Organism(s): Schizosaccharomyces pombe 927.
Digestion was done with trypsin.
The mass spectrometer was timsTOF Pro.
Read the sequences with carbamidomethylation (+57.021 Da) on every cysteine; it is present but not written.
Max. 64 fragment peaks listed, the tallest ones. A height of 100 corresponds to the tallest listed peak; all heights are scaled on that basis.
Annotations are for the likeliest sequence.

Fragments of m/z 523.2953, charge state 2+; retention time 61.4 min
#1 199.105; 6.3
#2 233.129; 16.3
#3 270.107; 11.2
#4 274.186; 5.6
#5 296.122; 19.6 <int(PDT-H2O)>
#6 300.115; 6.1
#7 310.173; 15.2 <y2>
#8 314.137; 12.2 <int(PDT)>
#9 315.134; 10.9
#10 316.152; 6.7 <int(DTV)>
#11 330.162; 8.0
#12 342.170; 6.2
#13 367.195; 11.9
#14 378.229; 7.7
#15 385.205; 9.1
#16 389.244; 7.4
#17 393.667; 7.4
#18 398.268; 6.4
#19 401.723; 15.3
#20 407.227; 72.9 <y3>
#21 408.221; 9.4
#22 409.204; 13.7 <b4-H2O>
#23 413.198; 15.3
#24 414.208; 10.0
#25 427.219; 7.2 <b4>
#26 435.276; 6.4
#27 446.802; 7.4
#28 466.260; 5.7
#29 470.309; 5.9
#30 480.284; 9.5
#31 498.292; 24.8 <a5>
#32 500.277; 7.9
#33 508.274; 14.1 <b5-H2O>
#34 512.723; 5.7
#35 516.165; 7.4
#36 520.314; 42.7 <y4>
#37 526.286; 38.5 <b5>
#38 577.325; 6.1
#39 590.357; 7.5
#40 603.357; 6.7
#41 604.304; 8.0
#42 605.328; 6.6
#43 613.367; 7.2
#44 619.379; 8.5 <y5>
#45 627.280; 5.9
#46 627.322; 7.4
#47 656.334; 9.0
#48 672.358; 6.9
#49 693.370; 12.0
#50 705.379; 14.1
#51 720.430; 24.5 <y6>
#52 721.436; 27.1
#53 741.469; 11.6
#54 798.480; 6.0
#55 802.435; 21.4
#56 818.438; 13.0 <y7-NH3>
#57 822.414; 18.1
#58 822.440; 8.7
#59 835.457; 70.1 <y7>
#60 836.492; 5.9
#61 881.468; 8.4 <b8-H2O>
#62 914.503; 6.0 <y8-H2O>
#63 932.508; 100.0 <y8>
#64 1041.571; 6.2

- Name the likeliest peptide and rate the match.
  - IPDTVLPYK	strong

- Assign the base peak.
  You are looking at y8 at m/z 932.508, which corresponds to the last 8 residues (PDTVLPYK), charge 1+.

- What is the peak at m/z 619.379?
  The ion y5 gives the peak at m/z 619.379; it corresponds to the last 5 residues (VLPYK), charge 1+.

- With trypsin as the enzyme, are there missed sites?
  No, none.